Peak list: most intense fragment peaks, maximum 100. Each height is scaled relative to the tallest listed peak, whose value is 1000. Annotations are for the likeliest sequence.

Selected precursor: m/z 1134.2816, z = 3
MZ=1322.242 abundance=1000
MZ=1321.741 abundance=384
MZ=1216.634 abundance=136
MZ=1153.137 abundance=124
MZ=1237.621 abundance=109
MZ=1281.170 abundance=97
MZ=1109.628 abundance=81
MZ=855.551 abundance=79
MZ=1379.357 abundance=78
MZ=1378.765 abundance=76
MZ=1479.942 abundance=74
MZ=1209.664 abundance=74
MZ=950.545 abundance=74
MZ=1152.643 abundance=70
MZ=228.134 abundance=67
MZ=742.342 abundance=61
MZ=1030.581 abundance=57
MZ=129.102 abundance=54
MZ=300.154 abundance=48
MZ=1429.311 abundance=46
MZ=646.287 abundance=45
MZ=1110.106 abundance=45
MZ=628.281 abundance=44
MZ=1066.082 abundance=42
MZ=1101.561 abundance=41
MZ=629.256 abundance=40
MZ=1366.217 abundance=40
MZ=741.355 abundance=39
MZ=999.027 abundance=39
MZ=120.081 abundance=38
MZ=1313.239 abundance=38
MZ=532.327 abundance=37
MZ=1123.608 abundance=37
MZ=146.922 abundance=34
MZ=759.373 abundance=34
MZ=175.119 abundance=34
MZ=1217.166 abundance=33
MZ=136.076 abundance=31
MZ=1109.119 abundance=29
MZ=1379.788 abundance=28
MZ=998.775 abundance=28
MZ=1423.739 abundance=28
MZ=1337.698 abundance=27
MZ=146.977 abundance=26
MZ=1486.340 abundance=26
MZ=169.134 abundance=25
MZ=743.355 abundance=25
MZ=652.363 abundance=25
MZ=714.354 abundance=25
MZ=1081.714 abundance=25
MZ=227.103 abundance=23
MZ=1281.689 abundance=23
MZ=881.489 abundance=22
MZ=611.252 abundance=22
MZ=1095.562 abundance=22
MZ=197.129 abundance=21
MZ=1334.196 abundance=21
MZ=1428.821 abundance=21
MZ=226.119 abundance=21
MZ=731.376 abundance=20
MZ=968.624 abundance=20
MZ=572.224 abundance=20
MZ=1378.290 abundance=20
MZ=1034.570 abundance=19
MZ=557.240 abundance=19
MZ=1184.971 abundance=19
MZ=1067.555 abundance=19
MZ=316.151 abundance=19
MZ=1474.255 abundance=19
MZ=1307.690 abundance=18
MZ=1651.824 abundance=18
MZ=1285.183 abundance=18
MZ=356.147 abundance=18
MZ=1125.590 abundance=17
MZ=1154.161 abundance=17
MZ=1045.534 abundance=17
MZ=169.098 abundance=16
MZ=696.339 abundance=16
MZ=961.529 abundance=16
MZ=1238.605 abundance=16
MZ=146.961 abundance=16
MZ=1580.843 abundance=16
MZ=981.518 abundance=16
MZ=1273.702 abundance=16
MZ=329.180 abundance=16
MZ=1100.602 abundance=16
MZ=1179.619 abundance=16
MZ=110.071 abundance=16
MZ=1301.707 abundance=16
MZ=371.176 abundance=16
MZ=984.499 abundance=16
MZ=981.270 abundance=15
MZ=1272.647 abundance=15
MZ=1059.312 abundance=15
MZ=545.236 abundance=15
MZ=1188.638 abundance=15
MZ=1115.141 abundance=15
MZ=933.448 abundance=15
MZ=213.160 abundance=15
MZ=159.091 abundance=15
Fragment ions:
110.071: imm. H
175.119: y(1)
300.154: b(3)
329.180: NTL internal
545.236: b(5)
628.281: b(6)-18
629.256: b(6)-17
646.287: b(6)
731.376: a(7)
741.355: b(7)-18
742.342: b(7)-17
759.373: b(7)
984.499: b(9)
1034.570: y(28)^3
1100.602: y(20)-17^2
1109.119: y(20)^2
1123.608: y(10)-17
1152.643: y(21)^2
1153.137: y(21)^2 iso1
1237.621: y(11)-17
1313.239: y(24)-17^2
1321.741: y(24)^2
1322.242: y(24)^2 iso1
1378.290: y(25)^2
1428.821: y(26)^2
1429.311: y(26)^2 iso1
Putative IDs:
1) LADMNTLPQISPQAALNLVRNMAEGLLTLHR - 90%
Mods: none
Molecular formula: C147H250N44O44S2
Theoretical neutral mass: 3399.8119 Da
Error: +3.3 ppm
Organism: Akkermansia muciniphila
Order taken from the database: L1-D3, M4-N5, P8-Q9, P12-H30

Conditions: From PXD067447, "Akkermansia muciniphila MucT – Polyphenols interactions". Sample organism: Akkermansia muciniphila ATCC BAA-835. For digestion, trypsin was used. Setup: Orbitrap Exploris 480, HCD.